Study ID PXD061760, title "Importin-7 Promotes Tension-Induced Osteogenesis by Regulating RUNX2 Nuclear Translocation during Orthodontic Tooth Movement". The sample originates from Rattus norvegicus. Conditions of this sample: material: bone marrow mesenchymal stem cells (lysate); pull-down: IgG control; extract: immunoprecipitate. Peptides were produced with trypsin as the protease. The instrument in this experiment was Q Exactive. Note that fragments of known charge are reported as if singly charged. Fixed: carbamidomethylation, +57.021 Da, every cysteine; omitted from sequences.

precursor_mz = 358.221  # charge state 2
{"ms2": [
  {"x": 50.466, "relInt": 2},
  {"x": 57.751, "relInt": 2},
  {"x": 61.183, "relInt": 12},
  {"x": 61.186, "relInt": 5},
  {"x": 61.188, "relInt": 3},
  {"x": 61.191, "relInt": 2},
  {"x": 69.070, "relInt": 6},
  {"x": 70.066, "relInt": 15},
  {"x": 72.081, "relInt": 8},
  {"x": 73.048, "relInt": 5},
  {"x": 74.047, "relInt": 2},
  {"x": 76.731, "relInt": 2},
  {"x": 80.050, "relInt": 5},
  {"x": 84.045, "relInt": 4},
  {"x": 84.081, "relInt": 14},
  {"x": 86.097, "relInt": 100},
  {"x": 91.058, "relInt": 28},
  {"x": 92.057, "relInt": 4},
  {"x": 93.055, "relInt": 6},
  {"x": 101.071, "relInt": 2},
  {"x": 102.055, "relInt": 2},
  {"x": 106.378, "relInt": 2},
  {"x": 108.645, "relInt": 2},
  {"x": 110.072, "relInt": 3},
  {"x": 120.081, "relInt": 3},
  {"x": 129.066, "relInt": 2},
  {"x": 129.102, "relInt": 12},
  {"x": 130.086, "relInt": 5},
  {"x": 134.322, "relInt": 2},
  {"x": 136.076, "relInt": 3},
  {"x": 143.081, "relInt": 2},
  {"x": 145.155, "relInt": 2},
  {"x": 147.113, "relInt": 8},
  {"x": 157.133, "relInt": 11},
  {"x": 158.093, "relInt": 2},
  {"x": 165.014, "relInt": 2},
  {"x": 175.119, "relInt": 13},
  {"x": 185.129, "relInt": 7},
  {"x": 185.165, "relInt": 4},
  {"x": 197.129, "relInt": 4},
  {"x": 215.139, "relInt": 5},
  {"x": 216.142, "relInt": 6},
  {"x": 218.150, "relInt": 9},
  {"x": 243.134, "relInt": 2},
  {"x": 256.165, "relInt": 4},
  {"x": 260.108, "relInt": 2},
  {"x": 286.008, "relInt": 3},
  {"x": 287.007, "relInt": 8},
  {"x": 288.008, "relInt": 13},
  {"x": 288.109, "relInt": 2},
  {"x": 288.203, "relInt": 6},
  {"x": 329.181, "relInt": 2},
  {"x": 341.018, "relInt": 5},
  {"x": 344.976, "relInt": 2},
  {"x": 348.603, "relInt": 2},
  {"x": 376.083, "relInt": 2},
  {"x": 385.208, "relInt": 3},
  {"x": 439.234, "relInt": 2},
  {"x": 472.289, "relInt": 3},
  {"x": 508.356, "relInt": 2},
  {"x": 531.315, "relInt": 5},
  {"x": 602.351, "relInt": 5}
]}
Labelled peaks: y1 +K 147.113; y2 +A 218.150; y5 +ALE 531.315; y6 +A 602.351; b2 +LA 185.129; b3 +A 256.165; y1-H2O 129.102; y1-NH3 130.086; y3-H2O 329.181; a2 157.133; internal AALE 385.208; imm. E-H2O 84.045; imm. K-NH3 84.081; imm. L/I 86.097; imm. E 102.055
Assignment: LAALEAK, unlikely or ALAEIAK, unlikely
More than one sequence is compatible with the scan.
Neutral mass: 714.427 Da